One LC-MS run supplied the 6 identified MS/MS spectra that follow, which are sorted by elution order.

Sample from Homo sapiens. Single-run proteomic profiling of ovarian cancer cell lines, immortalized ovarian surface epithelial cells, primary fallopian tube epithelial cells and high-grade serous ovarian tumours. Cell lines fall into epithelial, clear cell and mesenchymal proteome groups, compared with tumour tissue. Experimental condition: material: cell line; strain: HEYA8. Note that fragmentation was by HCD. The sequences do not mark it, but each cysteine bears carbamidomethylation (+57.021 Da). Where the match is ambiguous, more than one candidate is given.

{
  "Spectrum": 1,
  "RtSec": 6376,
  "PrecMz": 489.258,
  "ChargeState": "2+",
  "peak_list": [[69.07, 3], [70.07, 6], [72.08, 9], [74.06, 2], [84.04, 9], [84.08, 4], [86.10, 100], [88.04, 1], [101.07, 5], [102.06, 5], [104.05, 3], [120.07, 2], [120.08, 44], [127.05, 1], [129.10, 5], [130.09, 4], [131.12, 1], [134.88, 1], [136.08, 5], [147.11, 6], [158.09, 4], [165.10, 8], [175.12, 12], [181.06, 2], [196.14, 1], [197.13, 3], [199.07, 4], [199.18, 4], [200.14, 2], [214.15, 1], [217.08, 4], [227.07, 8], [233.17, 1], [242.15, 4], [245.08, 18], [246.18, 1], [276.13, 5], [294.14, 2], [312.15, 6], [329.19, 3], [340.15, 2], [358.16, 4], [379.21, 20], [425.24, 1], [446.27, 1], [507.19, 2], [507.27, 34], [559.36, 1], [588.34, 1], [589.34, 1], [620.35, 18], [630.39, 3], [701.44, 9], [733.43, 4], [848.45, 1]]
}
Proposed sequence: EDIIQGFR [probable, 90%]
PTMs: none
Peak identities: 175.12 [y1], 379.21 [y3], 507.27 [y4], 620.35 [y5], 733.43 [y6], 245.08 [b2], 358.16 [b3], 158.09 [y1-NH3], 227.07 [b2-H2O], 340.15 [b3-H2O], 102.06 [a1], 217.08 [a2], 214.15 [int. IQ-CO], 242.15 [int. IQ], 84.04 [imm(E-H2O)], 86.10 [imm(L/I)], 88.04 [imm(D)], 101.07 [imm(Q)], 120.08 [imm(F)]

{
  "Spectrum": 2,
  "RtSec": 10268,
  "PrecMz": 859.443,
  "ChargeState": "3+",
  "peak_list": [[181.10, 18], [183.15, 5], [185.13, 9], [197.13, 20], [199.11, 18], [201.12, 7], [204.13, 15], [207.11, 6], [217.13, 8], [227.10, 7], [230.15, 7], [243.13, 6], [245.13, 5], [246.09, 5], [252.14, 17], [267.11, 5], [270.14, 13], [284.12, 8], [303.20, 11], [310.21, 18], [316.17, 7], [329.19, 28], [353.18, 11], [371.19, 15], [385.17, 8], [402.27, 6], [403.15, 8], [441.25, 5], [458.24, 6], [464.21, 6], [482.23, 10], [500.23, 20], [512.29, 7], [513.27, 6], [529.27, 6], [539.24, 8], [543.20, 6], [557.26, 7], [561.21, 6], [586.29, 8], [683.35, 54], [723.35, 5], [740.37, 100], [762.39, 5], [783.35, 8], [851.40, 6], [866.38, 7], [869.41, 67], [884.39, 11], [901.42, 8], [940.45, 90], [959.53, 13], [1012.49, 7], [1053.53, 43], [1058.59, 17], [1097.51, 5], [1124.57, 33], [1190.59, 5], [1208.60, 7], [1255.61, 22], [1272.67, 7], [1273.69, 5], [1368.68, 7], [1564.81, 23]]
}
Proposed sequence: PTATEGPETKPVLMALAEGPGAEGPR [secure, 99%]
PTMs: none
Peak identities: 329.19 [y3], 458.24 [y4], 529.27 [y5], 586.29 [y6], 683.35 [y7], 740.37 [y8], 869.41 [y9], 940.45 [y10], 1053.53 [y11], 1124.57 [y12], 1255.61 [y13], 1368.68 [y14], 1564.81 [y16], 199.11 [b2], 270.14 [b3], 371.19 [b4], 500.23 [b5], 557.26 [b6], 783.35 [b8], 884.39 [b9], 1012.49 [b10], 1208.60 [b12], 762.39 [b15++], 723.35 [y8-NH3], 851.40 [y9-H2O], 181.10 [b2-H2O], 252.14 [b3-H2O], 353.18 [b4-H2O], 482.23 [b5-H2O], 539.24 [b6-H2O], 866.38 [b9-H2O], 1190.59 [b12-H2O], 185.13 [int. AL], 197.13 [int. PV], 217.13 [int. LM-CO], 227.10 [int. PE], 230.15 [int. TK], 245.13 [int. LM], 284.12 [int. EGP], 310.21 [int. PVL], 316.17 [int. LMA], 385.17 [int. TEGP], 441.25 [int. PVLM], 512.29 [int. PVLMA]

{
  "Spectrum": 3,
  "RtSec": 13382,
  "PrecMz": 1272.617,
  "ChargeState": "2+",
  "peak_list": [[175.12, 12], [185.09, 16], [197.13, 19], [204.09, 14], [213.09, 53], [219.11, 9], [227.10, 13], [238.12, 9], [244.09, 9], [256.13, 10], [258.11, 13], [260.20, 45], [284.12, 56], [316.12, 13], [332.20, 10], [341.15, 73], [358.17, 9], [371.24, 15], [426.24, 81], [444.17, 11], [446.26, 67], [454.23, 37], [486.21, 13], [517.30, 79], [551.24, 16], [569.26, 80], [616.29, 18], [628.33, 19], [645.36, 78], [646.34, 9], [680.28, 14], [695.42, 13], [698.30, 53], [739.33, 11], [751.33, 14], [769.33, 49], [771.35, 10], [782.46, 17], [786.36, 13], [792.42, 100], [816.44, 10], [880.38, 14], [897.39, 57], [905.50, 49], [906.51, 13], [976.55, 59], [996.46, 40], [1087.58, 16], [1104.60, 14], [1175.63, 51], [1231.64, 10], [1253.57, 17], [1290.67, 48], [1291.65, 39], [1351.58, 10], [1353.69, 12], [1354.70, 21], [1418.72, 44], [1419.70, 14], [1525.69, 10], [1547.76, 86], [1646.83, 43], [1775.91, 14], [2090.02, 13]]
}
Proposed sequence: PDAGIDEAQVEQDAQALFQAGELK picked at isotope +1 [probable, 90%]
PTMs: none
Peak identities: 260.20 [y2], 446.26 [y4], 517.30 [y5], 645.36 [y6], 792.42 [y7], 905.50 [y8], 976.55 [y9], 1104.60 [y10], 1175.63 [y11], 1290.67 [y12], 1418.72 [y13], 1547.76 [y14], 1646.83 [y15], 2090.02 [y19], 213.09 [b2], 284.12 [b3], 341.15 [b4], 454.23 [b5], 569.26 [b6], 698.30 [b7], 769.33 [b8], 897.39 [b9], 996.46 [b10], 1253.57 [b12], 628.33 [y6-NH3], 1087.58 [y10-NH3], 551.24 [b6-H2O], 680.28 [b7-H2O], 751.33 [b8-H2O], 880.38 [b9-NH3], 1351.58 [b13-NH3], 185.09 [a2], 256.13 [a3], 426.24 [a5], 244.09 [int. QD], 258.11 [int. EQ], 332.20 [int. ALF]

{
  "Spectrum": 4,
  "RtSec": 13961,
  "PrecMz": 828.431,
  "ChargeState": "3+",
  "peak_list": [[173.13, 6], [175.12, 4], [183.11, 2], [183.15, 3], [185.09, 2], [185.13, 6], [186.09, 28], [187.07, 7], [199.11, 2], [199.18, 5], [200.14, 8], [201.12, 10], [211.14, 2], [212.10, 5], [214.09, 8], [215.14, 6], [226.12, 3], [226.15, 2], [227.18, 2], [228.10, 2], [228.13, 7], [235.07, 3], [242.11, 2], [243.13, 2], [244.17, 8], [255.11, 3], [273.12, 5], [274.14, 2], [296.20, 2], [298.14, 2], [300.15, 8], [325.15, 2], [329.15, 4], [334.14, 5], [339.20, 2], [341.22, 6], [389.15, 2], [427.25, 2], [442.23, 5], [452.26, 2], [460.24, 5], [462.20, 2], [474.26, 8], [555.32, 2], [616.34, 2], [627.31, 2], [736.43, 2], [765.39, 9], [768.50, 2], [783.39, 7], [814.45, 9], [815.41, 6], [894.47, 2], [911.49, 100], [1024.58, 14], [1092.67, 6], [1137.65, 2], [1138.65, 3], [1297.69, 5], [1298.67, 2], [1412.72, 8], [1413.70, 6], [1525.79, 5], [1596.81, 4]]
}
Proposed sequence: NASGTTLLEALDCILPPTRPTDK [secure, 99%]
PTMs: only the fixed ones
Peak identities: 460.24 [y4], 616.34 [y5], 814.45 [y7], 911.49 [y8], 1024.58 [y9], 1137.65 [y10], 1297.69 [y11], 1412.72 [y12], 1525.79 [y13], 1596.81 [y14], 186.09 [b2], 273.12 [b3], 442.23 [y4-H2O], 894.47 [y8-NH3], 255.11 [b3-H2O], 627.31 [b7-H2O], 183.15 [int. LP-CO], 185.13 [int. AL], 199.11 [int. PT], 199.18 [int. LL-CO], 211.14 [int. LP], 215.14 [int. TL], 227.18 [int. LL], 243.13 [int. LE], 300.15 [int. ALD], 389.15 [int. LDC], 427.25 [int. LLEA], 452.26 [int. PPTR], 1138.65 [y10 13C]

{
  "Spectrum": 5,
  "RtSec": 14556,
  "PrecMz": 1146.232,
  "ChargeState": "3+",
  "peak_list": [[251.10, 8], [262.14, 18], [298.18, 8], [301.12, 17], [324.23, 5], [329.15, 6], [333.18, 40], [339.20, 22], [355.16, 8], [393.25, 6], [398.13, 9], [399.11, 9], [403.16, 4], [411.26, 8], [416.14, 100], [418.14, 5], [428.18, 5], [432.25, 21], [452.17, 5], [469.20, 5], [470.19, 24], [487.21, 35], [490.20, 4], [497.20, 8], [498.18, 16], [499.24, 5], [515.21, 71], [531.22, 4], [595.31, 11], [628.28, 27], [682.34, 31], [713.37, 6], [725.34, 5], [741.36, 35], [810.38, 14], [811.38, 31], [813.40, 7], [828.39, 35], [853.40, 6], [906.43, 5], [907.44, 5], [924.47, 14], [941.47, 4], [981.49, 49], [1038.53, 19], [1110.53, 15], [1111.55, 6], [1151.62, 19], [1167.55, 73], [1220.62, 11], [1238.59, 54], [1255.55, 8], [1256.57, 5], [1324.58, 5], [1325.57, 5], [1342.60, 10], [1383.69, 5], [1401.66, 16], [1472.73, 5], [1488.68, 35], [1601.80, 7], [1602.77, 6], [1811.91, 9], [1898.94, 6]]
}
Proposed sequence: (+42.01)-LKDANDVPIQCEISPLISYAGEGLESYVADK [probable, 95%]; LK(+42.01)DANDVPIQCEISPLISYAGEGLESYVADK [outside chance, 5%]
The site of the modification is ambiguous.
PTMs: acetylation on the N-terminus
Peak identities for the first candidate: 262.14 [y2], 333.18 [y3], 432.25 [y4], 595.31 [y5], 682.34 [y6], 811.38 [y7], 924.47 [y8], 981.49 [y9], 1110.53 [y10], 1167.55 [y11], 1238.59 [y12], 1401.66 [y13], 1488.68 [y14], 1811.91 [y17], 1898.94 [y18], 813.40 [b14++], 907.44 [y8-NH3], 941.47 [y18-NH3++], 853.40 [b15-NH3++], 251.10 [int. SY], 298.18 [int. ISP], 301.12 [int. DAN], 324.23 [int. PLI], 329.15 [int. NDV], 339.20 [int. PIQ], 403.16 [int. CEI], 411.26 [int. ISPL], 416.14 [int. DAND], 418.14 [int. QCE], 490.20 [int. CEIS], 531.22 [int. IQCE], 628.28 [int. PIQCE], 741.36 [int. PIQCEI]

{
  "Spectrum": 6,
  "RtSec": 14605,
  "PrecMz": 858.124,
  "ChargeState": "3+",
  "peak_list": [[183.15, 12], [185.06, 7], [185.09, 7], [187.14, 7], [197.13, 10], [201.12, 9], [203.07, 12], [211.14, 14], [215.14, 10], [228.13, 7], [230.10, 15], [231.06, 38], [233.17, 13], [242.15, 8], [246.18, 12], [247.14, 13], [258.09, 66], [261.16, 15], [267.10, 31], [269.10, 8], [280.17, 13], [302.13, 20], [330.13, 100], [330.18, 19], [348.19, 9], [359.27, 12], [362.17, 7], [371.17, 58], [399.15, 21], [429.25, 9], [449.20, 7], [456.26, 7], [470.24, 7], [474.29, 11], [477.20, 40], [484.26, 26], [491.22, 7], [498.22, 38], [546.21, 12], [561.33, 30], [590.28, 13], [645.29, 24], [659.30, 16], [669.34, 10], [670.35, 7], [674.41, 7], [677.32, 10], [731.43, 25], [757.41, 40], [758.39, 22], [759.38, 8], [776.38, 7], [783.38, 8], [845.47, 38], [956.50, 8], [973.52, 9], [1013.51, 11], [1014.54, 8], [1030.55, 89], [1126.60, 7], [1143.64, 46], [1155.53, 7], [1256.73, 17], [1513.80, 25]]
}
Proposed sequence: (+42.01)-IKDDVFLSVPCILGQNGISDLVK [probable, 85%]; something else [outside chance, 15%]
PTMs: acetylation on the N-terminus
Peak identities: 246.18 [y2], 359.27 [y3], 474.29 [y4], 561.33 [y5], 674.41 [y6], 731.43 [y7], 845.47 [y8], 973.52 [y9], 1030.55 [y10], 1143.64 [y11], 1256.73 [y12], 1513.80 [y14], 757.41 [y14++], 956.50 [y9-NH3], 1013.51 [y10-NH3], 1126.60 [y11-NH3], 330.13 [int. DDV], 330.18 [int. FLS-H2O], 348.19 [int. FLS], 362.17 [int. DVF], 371.17 [int. PCI], 477.20 [int. DDVF], 484.26 [int. PCIL], 669.34 [int. PCILGQ]